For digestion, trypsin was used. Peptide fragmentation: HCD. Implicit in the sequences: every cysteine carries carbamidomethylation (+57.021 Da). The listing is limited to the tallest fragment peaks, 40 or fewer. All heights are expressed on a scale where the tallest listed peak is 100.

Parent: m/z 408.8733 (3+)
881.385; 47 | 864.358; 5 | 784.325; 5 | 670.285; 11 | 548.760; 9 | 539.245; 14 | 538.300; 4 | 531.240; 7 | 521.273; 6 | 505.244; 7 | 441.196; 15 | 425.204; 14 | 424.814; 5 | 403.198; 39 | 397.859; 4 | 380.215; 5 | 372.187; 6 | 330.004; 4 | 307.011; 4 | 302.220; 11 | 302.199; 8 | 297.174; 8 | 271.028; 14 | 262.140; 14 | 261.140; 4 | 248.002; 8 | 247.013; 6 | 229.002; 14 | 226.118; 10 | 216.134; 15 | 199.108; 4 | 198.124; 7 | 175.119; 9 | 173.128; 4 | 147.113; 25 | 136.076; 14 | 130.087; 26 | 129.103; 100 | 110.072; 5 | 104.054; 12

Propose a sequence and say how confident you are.
KSKPNMNYDK
Probability correct: 99%

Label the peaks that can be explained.
104.05 [immonium M]; 129.10 [y1-H2O]; 130.09 [y1-NH3]; 136.08 [immonium Y]; 147.11 [y1]; 198.12 [b2-H2O]; 199.11 [b2-NH3]; 216.13 [b2]; 262.14 [y2]; 403.20 [p-NH3+++]; 425.20 [y3]; 441.20 [y7++]; 505.24 [y8++]; 531.24 [b9-NH3++]; 538.30 [b5-NH3]; 539.25 [y4]; 548.76 [y9++]; 670.29 [y5]; 784.33 [y6]; 864.36 [y7-NH3]; 881.39 [y7]

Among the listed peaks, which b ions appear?
b2.

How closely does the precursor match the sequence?
The calculated m/z is 408.8729, so the error is +1.0 ppm.

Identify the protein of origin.
Friend leukemia integration 1 transcription factor (FLI1, Q01543), residues 325 to 334 (shared; other genes: 2).

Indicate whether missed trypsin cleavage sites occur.
Yes; the enzyme missed 1, after K1.